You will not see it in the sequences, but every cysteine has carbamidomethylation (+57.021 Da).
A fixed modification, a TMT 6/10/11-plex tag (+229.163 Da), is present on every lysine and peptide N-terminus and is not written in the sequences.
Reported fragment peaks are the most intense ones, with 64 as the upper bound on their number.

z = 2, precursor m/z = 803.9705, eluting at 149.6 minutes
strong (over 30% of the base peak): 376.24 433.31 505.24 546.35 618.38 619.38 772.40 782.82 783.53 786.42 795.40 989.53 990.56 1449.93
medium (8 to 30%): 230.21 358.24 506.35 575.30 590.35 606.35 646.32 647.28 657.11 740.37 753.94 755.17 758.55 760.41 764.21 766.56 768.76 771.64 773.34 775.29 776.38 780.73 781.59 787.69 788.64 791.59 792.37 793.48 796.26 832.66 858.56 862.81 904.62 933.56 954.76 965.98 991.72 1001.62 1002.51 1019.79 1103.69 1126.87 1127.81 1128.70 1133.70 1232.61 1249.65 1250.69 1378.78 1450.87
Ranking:
  QFLPQSAMVK: 98%
PTMs: only the fixed ones; Bonds covered: 5 of 9; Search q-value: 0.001; From protein: Lysosomal acid lipase/cholesteryl ester hydrolase (Lipa, Q64194); Protein positions: 230-239; Precursor neutral mass: 1605.926 Da; Order not fixed by the main ion series: P4-A7, M8-V9
What each peak is: y7 = 989.53, b3 = 618.38, parent-H2O²⁺ = 795.40, y1 = 376.24, b3 13C = 619.38, b2 = 505.24, b1 = 358.24, a3 = 590.35, y9-NH3 = 1232.61, y9 = 1249.65, y3 = 606.35, b7 = 1001.62

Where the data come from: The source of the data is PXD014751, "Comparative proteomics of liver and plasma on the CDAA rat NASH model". The specimen is from Rattus norvegicus. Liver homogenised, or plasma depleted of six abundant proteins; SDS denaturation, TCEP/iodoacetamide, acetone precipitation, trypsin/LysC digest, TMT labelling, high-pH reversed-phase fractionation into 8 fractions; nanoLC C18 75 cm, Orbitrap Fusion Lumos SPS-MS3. Recorded for this sample: strain: Han Wistar (RjHan:WI); time: 12 weeks on diet; diet: CDAA and CSAA animals mixed in one TMT plex. Proteolysis was carried out with trypsin. Instrument = Orbitrap Fusion Lumos; fragmentation = CID. Fragment masses are of low resolution, good to about 0.5 m/z.